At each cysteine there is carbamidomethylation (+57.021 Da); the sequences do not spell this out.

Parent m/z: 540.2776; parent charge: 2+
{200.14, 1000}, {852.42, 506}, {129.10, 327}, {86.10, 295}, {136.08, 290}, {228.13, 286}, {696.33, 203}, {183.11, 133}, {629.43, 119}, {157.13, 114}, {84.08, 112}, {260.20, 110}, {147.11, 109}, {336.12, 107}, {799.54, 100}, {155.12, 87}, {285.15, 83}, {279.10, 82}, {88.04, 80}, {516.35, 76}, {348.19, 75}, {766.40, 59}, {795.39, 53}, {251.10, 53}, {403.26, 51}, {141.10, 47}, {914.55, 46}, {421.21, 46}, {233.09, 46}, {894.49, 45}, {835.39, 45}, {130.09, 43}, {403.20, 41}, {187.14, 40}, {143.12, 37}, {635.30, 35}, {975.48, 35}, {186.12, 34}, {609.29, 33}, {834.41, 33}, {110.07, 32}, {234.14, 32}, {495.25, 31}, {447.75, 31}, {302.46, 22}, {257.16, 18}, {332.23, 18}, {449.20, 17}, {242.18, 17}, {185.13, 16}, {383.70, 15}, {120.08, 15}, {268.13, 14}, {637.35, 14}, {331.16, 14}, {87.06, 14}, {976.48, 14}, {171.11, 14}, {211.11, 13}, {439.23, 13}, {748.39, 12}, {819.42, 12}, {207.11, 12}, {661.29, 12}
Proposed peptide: NIGVSNFNSK - 0.99
Chemical formula: C46H74N14O16; Calculated monoisotopic mass: 1078.5407 Da; Matched intensity: 61%; Cleavages seen: 7 of 9; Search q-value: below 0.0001; Protein: NADP-dependent oxidoreductase domain-containing protein (A0A7M6W5M5); Location: 185-194
Assignments: 147.11 [y1], 234.14 [y2], 348.19 [y3], 495.25 [y4], 696.33 [y6], 795.39 [y7], 852.42 [y8], 228.13 [b2], 285.15 [b3], 129.10 [y1-H2O], 130.09 [y1-NH3], 331.16 [y3-NH3], 834.41 [y8-H2O], 835.39 [y8-NH3], 211.11 [b2-NH3], 268.13 [b3-NH3], 87.06 [a1], 200.14 [a2], 257.16 [a3], 143.12 [internal IG-CO], 171.11 [internal IG], 84.08 [imm. K-NH3], 86.10 [imm. L/I], 120.08 [imm. F]
Probably mixed in: YDGIILAGKK (2+), giving 279.10 [b2], 332.23 [y3], 336.12 [b3], 403.26 [y4], 449.20 [b4], 516.35 [y5], 629.43 [y6], 799.54 [y8]

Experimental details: This one is from Nasonia vitripennis. Digestion enzyme: trypsin. The experiment used Q Exactive HF as its mass spectrometer.